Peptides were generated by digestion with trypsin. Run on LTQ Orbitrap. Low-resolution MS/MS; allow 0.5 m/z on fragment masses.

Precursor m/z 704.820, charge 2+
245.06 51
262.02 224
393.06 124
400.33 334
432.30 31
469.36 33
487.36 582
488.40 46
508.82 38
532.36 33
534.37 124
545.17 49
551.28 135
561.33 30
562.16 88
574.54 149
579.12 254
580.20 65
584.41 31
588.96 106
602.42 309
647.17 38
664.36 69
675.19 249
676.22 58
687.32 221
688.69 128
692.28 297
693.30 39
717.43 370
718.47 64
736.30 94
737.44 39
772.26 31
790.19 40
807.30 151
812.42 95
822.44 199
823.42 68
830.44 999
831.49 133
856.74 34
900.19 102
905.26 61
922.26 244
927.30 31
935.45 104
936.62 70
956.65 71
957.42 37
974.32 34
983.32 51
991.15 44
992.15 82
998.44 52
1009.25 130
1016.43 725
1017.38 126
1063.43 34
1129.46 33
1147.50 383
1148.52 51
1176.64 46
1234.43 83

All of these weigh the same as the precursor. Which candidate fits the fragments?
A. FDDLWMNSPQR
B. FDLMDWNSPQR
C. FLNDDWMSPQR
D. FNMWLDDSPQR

Select D (FNMWLDDSPQR). Match counts for b and y ions: 5 for A, 5 for B, 7 for C and 17 for D.

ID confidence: almost certain, 99%
Peak annotations: y7 at 830.44, y8 at 1016.43, y4 at 487.36, y9 at 1147.50, y6 at 717.43, y3 at 400.33, y5 at 602.42, b5 at 692.28, b4 at 579.12, b5-NH3 at 675.19, b7 at 922.26, b2 at 262.02, b6 at 807.30, y9²⁺ at 574.54, a4 at 551.28, y7 iso1 at 831.49, b8 at 1009.25, y8 iso1 at 1017.38, b3 at 393.06, y7-H2O at 812.42, b4-NH3 at 562.16, b10 at 1234.43, a5 at 664.36, b4 iso1 at 580.20, y6 iso1 at 718.47, b7-NH3 at 905.26, b5-NH3 iso1 at 676.22, y8-H2O at 998.44, y9 iso1 at 1148.52, b2-NH3 at 245.06, y4 iso1 at 488.40, b6-NH3 at 790.19, b5 iso1 at 693.30, y8²⁺ at 508.82, y4-H2O at 469.36, y9-H2O at 1129.46, b4-H2O at 561.33